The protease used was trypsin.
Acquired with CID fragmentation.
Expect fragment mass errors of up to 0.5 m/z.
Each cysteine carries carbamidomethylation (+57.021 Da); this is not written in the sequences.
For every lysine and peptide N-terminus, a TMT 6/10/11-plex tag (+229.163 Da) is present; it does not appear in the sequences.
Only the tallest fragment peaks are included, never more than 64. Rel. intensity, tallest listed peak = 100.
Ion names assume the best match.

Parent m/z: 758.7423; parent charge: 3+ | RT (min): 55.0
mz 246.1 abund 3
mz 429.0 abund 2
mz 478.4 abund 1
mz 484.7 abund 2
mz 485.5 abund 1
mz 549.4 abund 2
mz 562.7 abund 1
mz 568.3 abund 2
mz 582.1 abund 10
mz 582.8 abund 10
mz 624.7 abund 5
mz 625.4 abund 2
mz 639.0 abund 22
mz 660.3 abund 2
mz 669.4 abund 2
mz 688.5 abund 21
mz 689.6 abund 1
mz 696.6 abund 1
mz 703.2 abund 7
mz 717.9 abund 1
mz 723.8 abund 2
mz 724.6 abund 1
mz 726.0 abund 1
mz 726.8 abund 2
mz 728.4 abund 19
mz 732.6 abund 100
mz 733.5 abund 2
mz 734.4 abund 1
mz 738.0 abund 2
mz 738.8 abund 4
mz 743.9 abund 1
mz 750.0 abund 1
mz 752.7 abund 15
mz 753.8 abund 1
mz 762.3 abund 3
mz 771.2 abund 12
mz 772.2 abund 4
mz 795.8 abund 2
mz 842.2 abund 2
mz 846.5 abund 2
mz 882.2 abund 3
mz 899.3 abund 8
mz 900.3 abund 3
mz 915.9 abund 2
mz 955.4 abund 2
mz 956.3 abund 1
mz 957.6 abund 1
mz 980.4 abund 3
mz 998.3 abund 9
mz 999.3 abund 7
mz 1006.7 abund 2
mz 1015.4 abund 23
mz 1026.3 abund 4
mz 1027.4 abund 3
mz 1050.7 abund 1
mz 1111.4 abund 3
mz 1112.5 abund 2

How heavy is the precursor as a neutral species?
2273.205 Da [(m/z − 1.00728) × 3].

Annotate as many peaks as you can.
246.1 y2
771.2 y7
899.3 y8
998.3 y9
1111.4 y10
624.7 y11^2
568.3 y16^3
1026.3 b8
582.1 b9^2
639.0 b10^2
688.5 b11^2
1015.4 b17^2
882.2 y8-NH3
980.4 y9-H2O
772.2 y7+i
900.3 y8+i
999.3 y9+i
1027.4 b8+i
1112.5 y10+i

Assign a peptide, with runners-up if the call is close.
1) NVELNGVAHLVQPNQADAR | confident, 99%

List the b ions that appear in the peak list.
b8, b9, b10, b11 and b17.